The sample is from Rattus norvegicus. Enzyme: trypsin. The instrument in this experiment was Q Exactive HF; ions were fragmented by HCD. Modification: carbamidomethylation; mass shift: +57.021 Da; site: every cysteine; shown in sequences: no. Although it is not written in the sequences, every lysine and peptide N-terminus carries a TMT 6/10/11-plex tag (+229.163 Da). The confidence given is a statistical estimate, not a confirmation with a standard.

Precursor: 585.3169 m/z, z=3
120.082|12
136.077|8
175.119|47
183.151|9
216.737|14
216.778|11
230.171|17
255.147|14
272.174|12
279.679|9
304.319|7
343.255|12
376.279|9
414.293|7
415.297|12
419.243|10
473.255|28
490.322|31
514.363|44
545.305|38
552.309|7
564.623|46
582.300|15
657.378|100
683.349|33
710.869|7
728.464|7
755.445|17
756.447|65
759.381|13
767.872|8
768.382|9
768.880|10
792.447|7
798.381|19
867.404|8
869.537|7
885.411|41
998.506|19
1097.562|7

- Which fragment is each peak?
  b4+ (657.378) | b5+ (756.447) | y1+ (175.119) | y7+ (885.411) | y5+ (683.349) | b2+ (473.255) | y6+ (798.381) | y8+ (998.506) | intact tag (230.171) | y4+ (582.300) | y2-NH3+ (255.147) | y2+ (272.174) | F immonium (120.082) | y3+ (419.243) | y7-H2O+ (867.404) | Y immonium (136.077) | b6+ (869.537) | y9+ (1097.562)

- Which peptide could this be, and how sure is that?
  QDIAVISDTYFPR [99%]

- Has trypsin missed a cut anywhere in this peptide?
  Missed cleavages: none.

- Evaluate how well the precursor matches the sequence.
  Calculated m/z: 585.3156; error: +2.2 ppm.